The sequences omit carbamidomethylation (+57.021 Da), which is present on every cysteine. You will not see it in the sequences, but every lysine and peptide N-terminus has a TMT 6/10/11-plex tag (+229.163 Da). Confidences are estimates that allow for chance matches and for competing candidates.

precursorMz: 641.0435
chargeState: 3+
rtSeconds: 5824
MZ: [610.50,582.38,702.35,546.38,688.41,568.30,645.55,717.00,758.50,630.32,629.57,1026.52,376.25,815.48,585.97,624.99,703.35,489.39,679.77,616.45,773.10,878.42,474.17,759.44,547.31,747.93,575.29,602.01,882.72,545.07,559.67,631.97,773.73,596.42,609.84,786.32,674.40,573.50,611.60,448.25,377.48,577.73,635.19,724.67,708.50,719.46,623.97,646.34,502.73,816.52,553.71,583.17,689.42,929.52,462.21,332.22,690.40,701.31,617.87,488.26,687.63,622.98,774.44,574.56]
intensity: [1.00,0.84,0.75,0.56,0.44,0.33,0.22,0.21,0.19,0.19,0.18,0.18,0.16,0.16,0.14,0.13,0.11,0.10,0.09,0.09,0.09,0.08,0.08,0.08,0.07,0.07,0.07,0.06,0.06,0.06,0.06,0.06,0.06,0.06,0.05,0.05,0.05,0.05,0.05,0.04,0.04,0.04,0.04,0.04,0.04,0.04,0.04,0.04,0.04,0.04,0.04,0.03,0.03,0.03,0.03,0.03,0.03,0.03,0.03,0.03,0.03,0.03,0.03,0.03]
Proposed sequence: EDLDLPNHLVGLK (firm, 99%)
PTMs: only the fixed ones; Molecular formula: C81[13C]8H147N19[15N]2O25; Monoisotopic mass: 1920.1086 Da; Mass error: +0.0 ppm; Share of listed intensity explained: 67%; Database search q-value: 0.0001; Neutral mass: 1920.109 Da; Residues whose order the peaks leave open: E1-D2, L3-D4, P6-N7
Fragment assignments: y1 376.25 | y2 489.39 | y3 546.38 | y4 645.55 | y5 758.50 | y9^2 610.50 | b2 474.17 | b4 702.35 | b5 815.48 | b7 1026.52 | b8^2 582.38 | b10^2 688.41 | b11^2 717.00 | b9-NH3^2 or b9-H2O^2 630.32 | b10-H2O^2 or b10-NH3^2 679.77 | y3 isotope 547.31 | b4 isotope 703.35 | y5 isotope 759.44 | b5 isotope 816.52

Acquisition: Taxonomy: Homo sapiens. The sample: fraction: 5. The digestion used trypsin. The fragmentation method was CID, and the measurements were made on Orbitrap Fusion Lumos. Fragment m/z values are accurate only to about 0.5.